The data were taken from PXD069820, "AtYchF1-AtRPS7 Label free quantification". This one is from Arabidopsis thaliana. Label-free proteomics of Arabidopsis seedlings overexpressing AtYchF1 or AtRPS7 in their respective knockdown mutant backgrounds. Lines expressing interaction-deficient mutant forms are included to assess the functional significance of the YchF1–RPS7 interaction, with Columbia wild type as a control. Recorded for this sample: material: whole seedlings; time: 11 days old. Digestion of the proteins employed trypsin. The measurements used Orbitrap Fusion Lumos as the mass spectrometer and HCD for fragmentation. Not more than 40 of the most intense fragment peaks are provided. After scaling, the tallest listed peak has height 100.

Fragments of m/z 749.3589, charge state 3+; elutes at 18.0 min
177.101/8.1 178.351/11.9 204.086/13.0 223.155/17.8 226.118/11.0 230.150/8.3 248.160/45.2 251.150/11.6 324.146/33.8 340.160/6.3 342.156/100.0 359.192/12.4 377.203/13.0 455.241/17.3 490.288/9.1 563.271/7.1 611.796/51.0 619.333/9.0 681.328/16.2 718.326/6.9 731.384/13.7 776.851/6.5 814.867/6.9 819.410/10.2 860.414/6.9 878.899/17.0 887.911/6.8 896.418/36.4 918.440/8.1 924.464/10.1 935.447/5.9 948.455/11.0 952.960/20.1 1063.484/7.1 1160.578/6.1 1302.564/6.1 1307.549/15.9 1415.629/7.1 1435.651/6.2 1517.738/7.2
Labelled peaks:
342.156 b3+
248.160 y2+
896.418 y16++
324.146 b3-H2O+
952.960 y17++
223.155 HI-CO internal
455.241 b4+
878.899 b16++
681.328 y18+++
1307.549 y11+
377.203 y3+
359.192 y3-H2O+
251.150 HI internal
948.455 y8+
819.410 y7+
490.288 y4+
619.333 y5+
230.150 y2-H2O+
177.101 a2+
1063.484 y9+
718.326 y12++
887.911 y16-NH3++
1435.651 y12+
935.447 b17++
Plausible peptides:
#1 GFHIGGNKKDEDEAEEIETK (0.99)
Elemental formula: C95H148N26O37
Precursor error: +2.2 ppm
Matched intensity: 71%
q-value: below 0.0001
Protein: Metacaspase-4 (AMC4, O64517)
Position in protein: 191-210
Observed mass: 2245.055 Da
Order taken from the database: G1-F2, G5-K8, D10-E11, A14-E15, T19-K20